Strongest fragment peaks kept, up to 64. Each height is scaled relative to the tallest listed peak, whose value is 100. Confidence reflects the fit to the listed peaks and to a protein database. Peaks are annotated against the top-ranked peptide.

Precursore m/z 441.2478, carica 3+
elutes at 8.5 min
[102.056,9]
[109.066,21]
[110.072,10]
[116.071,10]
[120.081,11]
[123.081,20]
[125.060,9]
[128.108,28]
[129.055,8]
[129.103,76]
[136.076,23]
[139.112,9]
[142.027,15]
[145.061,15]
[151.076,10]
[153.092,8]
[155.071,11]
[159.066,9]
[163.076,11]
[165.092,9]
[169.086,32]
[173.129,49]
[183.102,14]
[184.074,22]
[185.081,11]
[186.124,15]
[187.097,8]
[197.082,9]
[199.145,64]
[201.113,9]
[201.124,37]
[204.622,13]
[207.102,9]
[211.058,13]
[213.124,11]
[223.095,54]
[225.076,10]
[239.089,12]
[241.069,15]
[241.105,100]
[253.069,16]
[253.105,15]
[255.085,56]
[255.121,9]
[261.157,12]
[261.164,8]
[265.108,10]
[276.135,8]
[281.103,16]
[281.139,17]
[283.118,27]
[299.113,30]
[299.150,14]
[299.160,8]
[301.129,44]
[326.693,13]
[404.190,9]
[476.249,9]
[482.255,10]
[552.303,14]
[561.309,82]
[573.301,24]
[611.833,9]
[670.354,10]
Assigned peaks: 561.309 [y11^2], 173.129 [a2], 201.124 [b2], 573.301 [y6], 186.124 [y2-H2O], 552.303 [y11-H2O^2], 326.693 [b6^2], 261.157 [y3], 670.354 [y7], 611.833 [y12^2], 476.249 [y5]
Top hit: VTPRTPPPSQGKG
Probability correct: 0.99
Next best: none close
Modified residues: none
Calculated mass: 1320.7150 Da
Mass error: +5.0 ppm
Protein's organism: Mus musculus
Order not shown by the fragments: P3-P6, S9-Q10, G11-G13

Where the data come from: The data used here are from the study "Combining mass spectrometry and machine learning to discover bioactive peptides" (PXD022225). Sample source (organism): Mus musculus. Recorded for this sample: material: brain; strain: C57BL/KS; genotype: Lepr db/+; health: lean control; time: age 15 weeks. Protease digestion: not performed. Fragmentation was done with HCD.